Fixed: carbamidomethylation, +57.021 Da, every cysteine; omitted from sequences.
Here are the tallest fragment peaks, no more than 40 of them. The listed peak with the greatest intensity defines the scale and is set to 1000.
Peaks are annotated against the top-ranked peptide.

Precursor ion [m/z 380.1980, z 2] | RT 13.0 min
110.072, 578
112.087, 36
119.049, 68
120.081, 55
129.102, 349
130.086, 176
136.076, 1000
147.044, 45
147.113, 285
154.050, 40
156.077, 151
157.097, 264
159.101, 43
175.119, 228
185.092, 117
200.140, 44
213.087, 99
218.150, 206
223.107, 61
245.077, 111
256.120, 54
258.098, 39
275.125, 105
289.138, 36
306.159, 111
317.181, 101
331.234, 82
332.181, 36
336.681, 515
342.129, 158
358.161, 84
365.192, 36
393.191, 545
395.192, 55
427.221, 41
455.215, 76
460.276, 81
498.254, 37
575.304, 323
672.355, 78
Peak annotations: 336.681 y6^2, 129.102 y1-H2O, 575.304 y5, 147.113 y1, 157.097 a2, 218.150 y2, 130.086 y1-NH3, 342.129 int PDE, 185.092 b2, 358.161 int DEI, 331.234 y3, 460.276 y4, 672.355 y6, 455.215 int PDEI, 200.140 y2-H2O
First choice: SPDEIAK [0.99]
Modifications: none | Formula: C32H54N8O13 | Calculated mass: 758.3810 Da | Bond coverage: 6 of 6 | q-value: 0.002 | Neutral mass: 758.381 Da | Termini: one end was not made by the enzyme

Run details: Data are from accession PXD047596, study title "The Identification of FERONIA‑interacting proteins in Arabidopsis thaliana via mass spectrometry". The origin of the sample is Arabidopsis thaliana. Digestion of the proteins employed trypsin. Acquisition details: instrument Q Exactive HF-X, fragmentation HCD.